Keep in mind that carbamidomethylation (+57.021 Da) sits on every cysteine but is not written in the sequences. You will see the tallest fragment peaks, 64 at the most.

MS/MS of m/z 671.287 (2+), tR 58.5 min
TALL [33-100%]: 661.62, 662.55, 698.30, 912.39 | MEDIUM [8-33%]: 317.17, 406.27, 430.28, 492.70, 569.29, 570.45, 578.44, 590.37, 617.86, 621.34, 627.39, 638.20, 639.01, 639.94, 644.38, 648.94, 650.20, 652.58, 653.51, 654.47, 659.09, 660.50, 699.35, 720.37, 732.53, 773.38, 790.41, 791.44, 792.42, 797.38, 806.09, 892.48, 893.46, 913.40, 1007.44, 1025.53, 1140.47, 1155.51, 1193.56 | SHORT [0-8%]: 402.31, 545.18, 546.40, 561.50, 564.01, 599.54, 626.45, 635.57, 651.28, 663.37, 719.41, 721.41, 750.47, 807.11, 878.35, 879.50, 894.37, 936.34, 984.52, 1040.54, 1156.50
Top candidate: SNDIDVEYACR - 90%
Modified residues: only the fixed ones
Chemical formula: C54H84N16O22S
Calculated mass: 1340.5667 Da
Explained intensity: 31%
Backbone bonds with an ion: 8 of 10
Explained peaks: y3 at 406.27; y4 at 569.29; y5 at 698.30; y6 at 797.38; y7 at 912.39; y8 at 1025.53; y9 at 1140.47; b3 at 317.17; b4 at 430.28; b5 at 545.18; b6 at 644.38; b7 at 773.38; b8 at 936.34; b9 at 1007.44; b6-H2O at 626.45; b6-NH3 at 627.39; a4 at 402.31; y5 isotope at 699.35; y7 isotope at 913.40

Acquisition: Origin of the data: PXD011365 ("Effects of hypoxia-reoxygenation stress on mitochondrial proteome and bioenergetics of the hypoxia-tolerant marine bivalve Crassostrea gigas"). Sample from Magallana gigas. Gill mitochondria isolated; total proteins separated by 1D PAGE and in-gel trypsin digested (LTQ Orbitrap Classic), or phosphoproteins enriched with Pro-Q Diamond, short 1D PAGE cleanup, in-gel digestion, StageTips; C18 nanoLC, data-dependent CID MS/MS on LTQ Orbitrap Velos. Conditions of this sample: material: gill mitochondria; extract: phosphoprotein-enriched mitochondrial proteins. The proteins had been digested by trypsin. Spectra were acquired by CID fragmentation. The fragment scans are low resolution (about ±0.5 m/z).